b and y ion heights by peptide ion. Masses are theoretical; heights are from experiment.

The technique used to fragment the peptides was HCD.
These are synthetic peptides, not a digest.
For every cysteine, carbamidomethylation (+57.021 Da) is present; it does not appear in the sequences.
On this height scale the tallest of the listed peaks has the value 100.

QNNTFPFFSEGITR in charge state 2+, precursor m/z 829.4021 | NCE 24
{175.12, 2} y1
{243.11, 8} b2
{276.17, 3} y2
{357.15, 4} b3
{446.27, 5} y4
{458.20, 9} b4
{527.27, 6} y9++
{575.31, 2} y5
{600.81, 4} y10++
{605.27, 11} b5
{662.35, 11} y6
{809.42, 8} y7
{956.48, 4} y8
{1053.54, 100} y9
{1200.60, 15} y10
{1301.65, 5} y11
{1415.70, 6} y12

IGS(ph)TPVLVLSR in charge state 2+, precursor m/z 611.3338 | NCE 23
{171.11, 10} b2
{175.12, 4} y1
{262.15, 15} y2
{338.11, 10} b3
{375.24, 52} y3
{392.26, 11} y7++
{439.16, 4} b4
{442.78, 2} y8++
{474.30, 24} y4
{526.28, 2} y9++
{554.79, 2} y10++
{587.39, 19} y5
{635.28, 6} b6
{686.46, 5} y6
{748.36, 2} b7
{783.51, 100} y7
{847.43, 6} b8
{884.56, 10} y8
{960.52, 3} b9
{1051.55, 6} y9
{1108.58, 12} y10

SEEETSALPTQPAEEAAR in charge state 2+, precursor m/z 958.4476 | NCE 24
{317.19, 1} y3
{446.24, 1} y4
{475.17, 3} b4
{576.21, 3} b5
{663.25, 3} b6
{734.28, 13} b7
{743.37, 17} y7
{847.37, 37} b8
{871.43, 2} y8
{972.47, 1} y9
{1069.53, 100} y10
{1173.53, 6} b11
{1182.61, 16} y11
{1253.65, 6} y12
{1340.68, 4} y13
{1441.73, 2} y14

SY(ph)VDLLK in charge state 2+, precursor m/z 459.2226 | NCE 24
{147.11, 59} y1
{260.20, 25} y2
{331.07, 90} b2
{373.28, 26} y3
{430.14, 16} b3
{488.31, 22} y4
{545.16, 43} b4
{587.38, 100} y5
{658.25, 21} b5
{830.41, 19} y6

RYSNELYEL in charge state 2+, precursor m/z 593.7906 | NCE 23
{132.10, 19} y1
{261.14, 19} y2
{325.65, 2} b5++
{382.19, 16} b6++
{424.21, 12} y3
{463.72, 18} b7++
{521.25, 3} b4
{528.24, 21} b8++
{650.29, 23} b5
{763.37, 95} b6
{926.44, 100} b7
{1055.48, 54} b8

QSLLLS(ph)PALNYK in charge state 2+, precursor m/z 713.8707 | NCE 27
{147.11, 20} y1
{216.10, 45} b2
{310.18, 13} y2
{329.18, 28} b3
{424.22, 19} y3
{442.27, 15} b4
{537.30, 9} y4
{549.78, 6} y9++
{606.33, 13} y10++
{608.34, 8} y5
{705.39, 100} y6
{872.39, 50} y7
{890.44, 11} b8
{985.48, 38} y8
{1098.56, 26} y9
{1211.64, 9} y10

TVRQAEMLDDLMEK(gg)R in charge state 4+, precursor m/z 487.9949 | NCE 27
{175.12, 17} y1
{201.12, 31} b2
{278.66, 10} b5++
{339.17, 19} y4++
{343.19, 19} b6++
{357.22, 5} b3
{395.72, 11} y5++
{408.71, 7} b7++
{417.26, 34} y2
{453.23, 9} y6++
{465.25, 10} b8++
{510.74, 17} y7++
{522.76, 9} b9++
{546.30, 100} y3
{556.32, 29} b5
{567.28, 26} y8++
{580.27, 23} b10++
{583.62, 10} y13+++
{632.80, 21} y9++
{636.82, 6} b11++
{677.34, 99} y4
{685.36, 62} b6
{790.42, 19} y5
{816.40, 43} b7
{905.45, 20} y6
{929.49, 5} b8
{1020.48, 32} y7
{1133.56, 6} y8
{1159.54, 23} b10

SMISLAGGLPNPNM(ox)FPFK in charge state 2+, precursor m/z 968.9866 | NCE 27
{147.11, 1} y1
{219.08, 6} b2
{332.16, 4} b3
{391.23, 8} y3
{419.20, 6} b4
{532.28, 3} b5
{538.30, 5} y4
{554.27, 4} y9++
{603.32, 5} b6
{660.34, 2} b7
{717.36, 10} b8
{830.44, 8} b9
{896.43, 15} y7
{1010.48, 3} y8
{1107.53, 100} y9
{1220.61, 6} y10
{1277.63, 12} y11
{1334.66, 32} y12
{1405.69, 21} y13
{1518.78, 2} y14
{1605.81, 2} y15

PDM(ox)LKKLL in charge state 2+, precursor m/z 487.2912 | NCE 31
{132.10, 30} y1
{213.09, 35} b2
{245.19, 30} y2
{360.12, 42} b3
{365.20, 29} b6++
{373.28, 20} y3
{381.25, 12} y6++
{421.74, 100} b7++
{438.76, 20} y7++
{473.21, 16} b4
{501.38, 12} y4
{601.30, 13} b5
{729.40, 22} b6
{761.50, 17} y6
{842.48, 10} b7
{876.52, 30} y7

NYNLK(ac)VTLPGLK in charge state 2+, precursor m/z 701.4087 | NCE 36
{147.11, 8} y1
{260.20, 6} y2
{278.11, 31} b2
{317.22, 7} y3
{392.16, 16} b3
{414.27, 100} y4
{505.24, 5} b4
{527.36, 10} y5
{628.40, 20} y6
{727.47, 27} y7
{897.58, 19} y8
{1010.66, 6} y9
{1124.70, 6} y10